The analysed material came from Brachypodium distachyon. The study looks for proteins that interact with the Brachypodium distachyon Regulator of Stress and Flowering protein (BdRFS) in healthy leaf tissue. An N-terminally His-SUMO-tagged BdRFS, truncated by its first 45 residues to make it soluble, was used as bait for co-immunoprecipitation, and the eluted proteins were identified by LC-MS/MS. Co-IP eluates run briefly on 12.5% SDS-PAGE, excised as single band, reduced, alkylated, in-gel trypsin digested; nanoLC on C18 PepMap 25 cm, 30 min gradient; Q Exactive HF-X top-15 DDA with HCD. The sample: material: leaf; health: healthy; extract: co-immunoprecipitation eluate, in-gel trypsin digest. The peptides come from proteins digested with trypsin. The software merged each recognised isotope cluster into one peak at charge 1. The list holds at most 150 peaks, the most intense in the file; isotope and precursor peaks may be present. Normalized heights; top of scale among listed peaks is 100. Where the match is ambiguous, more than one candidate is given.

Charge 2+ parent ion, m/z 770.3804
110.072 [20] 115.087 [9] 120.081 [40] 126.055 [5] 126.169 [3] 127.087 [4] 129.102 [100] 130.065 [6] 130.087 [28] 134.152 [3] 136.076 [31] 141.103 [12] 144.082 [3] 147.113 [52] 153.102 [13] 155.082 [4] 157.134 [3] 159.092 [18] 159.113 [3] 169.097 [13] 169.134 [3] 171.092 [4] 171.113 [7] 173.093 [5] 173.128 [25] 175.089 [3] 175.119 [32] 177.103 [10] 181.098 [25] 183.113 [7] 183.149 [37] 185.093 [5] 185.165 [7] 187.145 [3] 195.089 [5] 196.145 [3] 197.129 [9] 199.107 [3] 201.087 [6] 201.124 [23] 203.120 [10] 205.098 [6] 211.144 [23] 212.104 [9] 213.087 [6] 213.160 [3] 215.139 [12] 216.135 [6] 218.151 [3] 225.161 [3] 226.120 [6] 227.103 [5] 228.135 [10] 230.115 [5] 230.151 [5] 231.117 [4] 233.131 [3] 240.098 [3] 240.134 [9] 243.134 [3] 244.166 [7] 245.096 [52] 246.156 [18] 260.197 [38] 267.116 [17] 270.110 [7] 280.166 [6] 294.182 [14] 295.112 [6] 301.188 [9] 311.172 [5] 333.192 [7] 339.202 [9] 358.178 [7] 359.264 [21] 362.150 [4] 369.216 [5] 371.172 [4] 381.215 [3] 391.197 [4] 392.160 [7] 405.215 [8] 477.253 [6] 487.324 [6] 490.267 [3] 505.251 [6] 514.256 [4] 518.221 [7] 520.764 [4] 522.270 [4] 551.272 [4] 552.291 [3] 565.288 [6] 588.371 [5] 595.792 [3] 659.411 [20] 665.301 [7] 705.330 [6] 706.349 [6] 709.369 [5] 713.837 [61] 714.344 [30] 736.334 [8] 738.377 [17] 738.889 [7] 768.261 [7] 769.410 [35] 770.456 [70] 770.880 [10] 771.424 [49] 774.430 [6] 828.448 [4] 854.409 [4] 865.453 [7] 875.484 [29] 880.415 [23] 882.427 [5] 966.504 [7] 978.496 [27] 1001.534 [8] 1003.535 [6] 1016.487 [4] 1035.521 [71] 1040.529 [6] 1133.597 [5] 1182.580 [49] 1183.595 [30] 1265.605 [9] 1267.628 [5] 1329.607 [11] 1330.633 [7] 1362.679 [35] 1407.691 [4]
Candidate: LPM(+15.99)FGCTDATQVLK [very high, 99%]
PTMs: oxidation on M3 | Elemental formula: C67H110N16O21S2 | Calculated monoisotopic mass: 1538.7473 Da | Precursor mass error: -0.7 ppm | Backbone bonds with an ion: 13 of 13 | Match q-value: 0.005 | Measured neutral mass: 1538.746 Da
Annotation: {"120.081": "F immonium", "129.102": "y1-H2O", "130.087": "y1-NH3", "147.113": "y1", "183.149": "a2", "211.144": "b2", "260.197": "y2", "294.182": "b3-CH4SO", "358.178": "b3", "359.264": "y3", "477.253": "a4", "487.324": "y4", "505.251": "b4", "588.371": "y5", "659.411": "y6", "705.330": "y13-NH3++", "713.837": "y13++", "714.344": "y13++ isotope", "738.377": "parent-CH4SO++", "774.430": "y7", "875.484": "y8", "978.496": "y9", "1035.521": "y10", "1182.580": "y11", "1329.607": "y12", "1362.679": "y13-CH4SO"}